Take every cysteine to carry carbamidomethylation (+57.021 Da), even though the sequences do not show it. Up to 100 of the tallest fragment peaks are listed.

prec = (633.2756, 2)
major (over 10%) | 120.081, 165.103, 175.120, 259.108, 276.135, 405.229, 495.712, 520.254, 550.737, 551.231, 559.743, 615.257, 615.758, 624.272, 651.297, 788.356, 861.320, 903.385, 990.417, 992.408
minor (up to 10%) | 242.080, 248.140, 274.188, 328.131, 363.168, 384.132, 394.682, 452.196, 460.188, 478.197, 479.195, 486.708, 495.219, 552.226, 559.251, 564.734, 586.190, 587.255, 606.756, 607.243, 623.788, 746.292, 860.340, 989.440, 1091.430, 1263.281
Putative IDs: {"FQSN(+0.98)HMDMVR": "almost certain"}
Theoretical neutral mass: 1264.5329 Da; Precursor mass error: +3.0 ppm; Share of listed intensity explained: 82%; Bonds covered: 9 of 9; From protein: 5-formyltetrahydrofolate cyclo-ligase (MTHFS, P49914); Residues: 85-94
Annotated peaks: y1 175.120 | y2 274.188 | y3 405.229 | y4 520.254 | y5 651.297 | y6 788.356 | y6^2 394.682 | y7 903.385 | y7^2 452.196 | y8 990.417 | y8^2 495.712 | y9^2 559.743 | b2 276.135 | b3 363.168 | b4 478.197 | b5 615.257 | b6 746.292 | b7 861.320 | b9 1091.430 | y8-H2O^2 486.708 | y9-H2O^2 550.737 | y9-NH3^2 551.231 | b2-NH3 259.108 | b4-H2O 460.188 | a2 248.140 | a5 587.255 | precursor-H2O^2 624.272 | int N(+0.98)HM 384.132 | Imm-F 120.081

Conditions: Biological source: Homo sapiens. Enzyme: trypsin. Frag. method: HCD.